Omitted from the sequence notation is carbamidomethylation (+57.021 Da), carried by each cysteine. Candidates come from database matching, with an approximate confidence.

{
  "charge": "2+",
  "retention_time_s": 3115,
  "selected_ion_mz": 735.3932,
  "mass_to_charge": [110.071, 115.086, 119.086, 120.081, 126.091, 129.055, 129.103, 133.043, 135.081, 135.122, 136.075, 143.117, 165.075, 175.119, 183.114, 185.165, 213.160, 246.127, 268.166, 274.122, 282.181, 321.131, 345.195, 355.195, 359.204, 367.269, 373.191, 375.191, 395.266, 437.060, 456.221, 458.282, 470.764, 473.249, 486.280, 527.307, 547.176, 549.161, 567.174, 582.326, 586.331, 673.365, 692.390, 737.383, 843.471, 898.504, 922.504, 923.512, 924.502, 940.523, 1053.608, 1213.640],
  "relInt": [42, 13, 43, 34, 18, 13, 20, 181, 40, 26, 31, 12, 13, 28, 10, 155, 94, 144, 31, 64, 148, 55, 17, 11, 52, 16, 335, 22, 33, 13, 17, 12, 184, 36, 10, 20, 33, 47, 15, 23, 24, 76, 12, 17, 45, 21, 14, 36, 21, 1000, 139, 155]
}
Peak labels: {"C(cam) immonium": 133.043, "y_1": 175.119, "a_2": 185.165, "b_2": 213.160, "a_3": 345.195, "y_3": 359.204, "b_3": 373.191, "y_4-17": 456.221, "a_4": 458.282, "y_4": 473.249, "b_4": 486.280, "y_5": 586.331, "y_6": 673.365}
Peptide call: VICIPK[Malonyl]SINPSR
Confidence: 0.99
Explained intensity: 28%
Cleavages seen: 8 of 11
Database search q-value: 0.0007
Protein match: Aldo-keto reductase family 1 member A1 (Akr1a1, Q9JII6)
Location: 258-269
Protein's organism: Mus musculus

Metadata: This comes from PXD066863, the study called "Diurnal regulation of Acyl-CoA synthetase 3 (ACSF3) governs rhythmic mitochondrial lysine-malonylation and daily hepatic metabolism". The sample was taken from Mus musculus. Experimental condition: material: liver; genotype: Acsf3 knockdown (sh-Acsf3); time: 21 hour; extract: anti-malonyl-lysine antibody enrichment; spike-in: heavy SILAC liver reference mix. Digestion was done with trypsin. Spectra were acquired by HCD fragmentation; the instrument was Orbitrap Exploris 480.